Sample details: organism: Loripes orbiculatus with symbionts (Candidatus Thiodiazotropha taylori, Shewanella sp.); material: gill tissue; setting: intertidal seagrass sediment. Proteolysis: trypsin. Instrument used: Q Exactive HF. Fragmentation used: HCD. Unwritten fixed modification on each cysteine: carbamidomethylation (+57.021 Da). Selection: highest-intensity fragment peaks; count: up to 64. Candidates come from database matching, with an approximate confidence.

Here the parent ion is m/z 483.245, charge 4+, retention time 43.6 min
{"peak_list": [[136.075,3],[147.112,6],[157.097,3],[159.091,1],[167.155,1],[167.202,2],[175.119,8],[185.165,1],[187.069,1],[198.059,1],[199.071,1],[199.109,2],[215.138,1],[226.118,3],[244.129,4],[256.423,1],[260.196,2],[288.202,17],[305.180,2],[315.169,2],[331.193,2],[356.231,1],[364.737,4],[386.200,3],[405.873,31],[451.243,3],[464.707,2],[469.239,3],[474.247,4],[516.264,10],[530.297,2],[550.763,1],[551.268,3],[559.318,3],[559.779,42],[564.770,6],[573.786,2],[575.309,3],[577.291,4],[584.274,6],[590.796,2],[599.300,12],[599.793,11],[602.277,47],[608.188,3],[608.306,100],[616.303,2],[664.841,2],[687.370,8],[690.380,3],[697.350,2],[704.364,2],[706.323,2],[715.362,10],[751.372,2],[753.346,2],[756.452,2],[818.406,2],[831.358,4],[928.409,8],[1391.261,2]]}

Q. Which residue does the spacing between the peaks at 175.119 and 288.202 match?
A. A residue mass of 113.084, that of leucine or isoleucine (L/I), matches the observed gap of 113.083.

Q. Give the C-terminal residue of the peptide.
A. Arginine, written R.

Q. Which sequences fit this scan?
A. KDAATDIPSGNRETGEIR
P(correct): 99%

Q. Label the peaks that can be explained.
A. 175.119 = y1; 187.069 = DA internal; 226.118 = b2-H2O; 244.129 = b2; 288.202 = y2; 315.169 = b3; 386.200 = b4; 405.873 = y11³⁺; 469.239 = b5-H2O; 516.264 = y9²⁺; 551.268 = y10-NH3²⁺; 559.779 = y10²⁺; 575.309 = y5; 599.300 = y11-H2O²⁺; 599.793 = y11-NH3²⁺; 602.277 = b6; 608.306 = y11²⁺; 664.841 = y12²⁺; 687.370 = a7; 697.350 = b7-H2O; 715.362 = b7